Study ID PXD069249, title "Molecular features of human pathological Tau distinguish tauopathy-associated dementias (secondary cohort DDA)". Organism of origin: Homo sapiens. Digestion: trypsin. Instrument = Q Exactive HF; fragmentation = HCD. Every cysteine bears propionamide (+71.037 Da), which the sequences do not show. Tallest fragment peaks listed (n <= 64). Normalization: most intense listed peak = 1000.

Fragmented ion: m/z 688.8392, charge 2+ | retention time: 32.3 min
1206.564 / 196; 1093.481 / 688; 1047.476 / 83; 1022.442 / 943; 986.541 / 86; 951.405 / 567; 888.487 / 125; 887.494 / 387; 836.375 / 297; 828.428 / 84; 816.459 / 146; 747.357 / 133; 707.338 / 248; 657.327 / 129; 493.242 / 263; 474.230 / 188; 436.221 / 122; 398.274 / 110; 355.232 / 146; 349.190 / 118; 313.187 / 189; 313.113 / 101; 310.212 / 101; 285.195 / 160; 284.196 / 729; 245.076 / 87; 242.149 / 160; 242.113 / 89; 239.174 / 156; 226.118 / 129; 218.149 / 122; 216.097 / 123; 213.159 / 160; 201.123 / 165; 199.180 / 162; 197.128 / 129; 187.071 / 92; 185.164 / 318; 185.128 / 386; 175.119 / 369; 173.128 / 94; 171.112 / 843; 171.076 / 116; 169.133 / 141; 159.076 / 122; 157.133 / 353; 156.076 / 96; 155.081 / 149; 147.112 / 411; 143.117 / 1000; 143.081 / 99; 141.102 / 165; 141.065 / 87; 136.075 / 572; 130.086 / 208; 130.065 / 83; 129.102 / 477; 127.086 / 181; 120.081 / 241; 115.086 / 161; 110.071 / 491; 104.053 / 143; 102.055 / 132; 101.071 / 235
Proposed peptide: GILAADES[Formyl]VGSMAK
Reliability: 85%
Other candidates: none found
Modifications: formylation on S8
Chemical formula: C57H97N15O22S
Calculated monoisotopic mass: 1375.6653 Da
Error: -1.1 ppm
Share of listed intensity explained: 59%
Backbone bonds with an ion: 11 of 13
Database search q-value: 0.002
Protein: Fructose-bisphosphate aldolase C (ALDOC, P09972)
Protein positions: 29-42
Organism: Homo sapiens
Explained peaks:
m/z 147.112: y1 +K
m/z 218.149: y2 +A
m/z 349.190: y3 +M
m/z 436.221: y4 +S
m/z 493.242: y5 +G
m/z 707.338: y7 +S[Formyl]V
m/z 836.375: y8 +E
m/z 951.405: y9 +D
m/z 1022.442: y10 +A
m/z 1093.481: y11 +A
m/z 1206.564: y12 +L
m/z 171.112: b2 +GI
m/z 284.196: b3 +L
m/z 355.232: b4 +A
m/z 129.102: y1-H2O
m/z 130.086: y1-NH3
m/z 201.123: y2-NH3
m/z 143.117: a2
m/z 115.086: AA-CO internal
m/z 143.081: AA internal
m/z 157.133: LA-CO internal
m/z 159.076: AD-CO internal
m/z 185.128: LA internal
m/z 187.071: AD internal
m/z 245.076: DE internal
m/z 102.055: imm E
m/z 104.053: imm M